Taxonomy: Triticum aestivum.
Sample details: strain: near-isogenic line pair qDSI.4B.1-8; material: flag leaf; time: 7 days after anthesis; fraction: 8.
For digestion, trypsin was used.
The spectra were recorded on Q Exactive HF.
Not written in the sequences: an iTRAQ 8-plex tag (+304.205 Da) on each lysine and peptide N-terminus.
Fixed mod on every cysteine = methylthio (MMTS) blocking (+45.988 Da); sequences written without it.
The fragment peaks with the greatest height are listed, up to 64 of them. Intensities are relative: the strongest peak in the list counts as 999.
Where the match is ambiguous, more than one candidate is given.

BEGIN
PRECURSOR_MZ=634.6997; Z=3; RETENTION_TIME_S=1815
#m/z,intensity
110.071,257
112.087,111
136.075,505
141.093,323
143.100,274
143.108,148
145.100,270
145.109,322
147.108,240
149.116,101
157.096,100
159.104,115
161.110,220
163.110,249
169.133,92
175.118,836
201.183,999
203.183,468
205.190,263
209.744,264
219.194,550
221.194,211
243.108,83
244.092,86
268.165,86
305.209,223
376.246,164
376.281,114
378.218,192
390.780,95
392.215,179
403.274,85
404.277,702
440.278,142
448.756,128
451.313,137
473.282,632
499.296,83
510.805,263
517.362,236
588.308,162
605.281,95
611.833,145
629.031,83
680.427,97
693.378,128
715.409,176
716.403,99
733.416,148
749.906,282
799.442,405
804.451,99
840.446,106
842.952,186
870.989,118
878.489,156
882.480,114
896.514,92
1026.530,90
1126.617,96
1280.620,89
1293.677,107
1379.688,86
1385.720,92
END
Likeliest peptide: VLYSDKDVQAR (0.99)
PTMs: only the fixed ones
Cleavages seen: 7 of 10
Precursor neutral mass: 1901.077 Da
Order not shown by the fragments: S4-D5, V8-A10
Peak annotations: {"y1": 175.118, "b1": 404.277, "y4": 473.282, "imm Y": 136.075, "y10^2+": 749.906, "y6^2+": 510.805, "b2": 517.362, "tag ion": 305.209, "b7^2+": 715.409, "y5": 588.308, "y8^2+": 611.833, "y9^2+": 693.378, "a1": 376.281, "b5": 882.480, "imm R-17": 112.087, "b3": 680.427, "y9": 1385.720, "prec-17^3+": 629.031}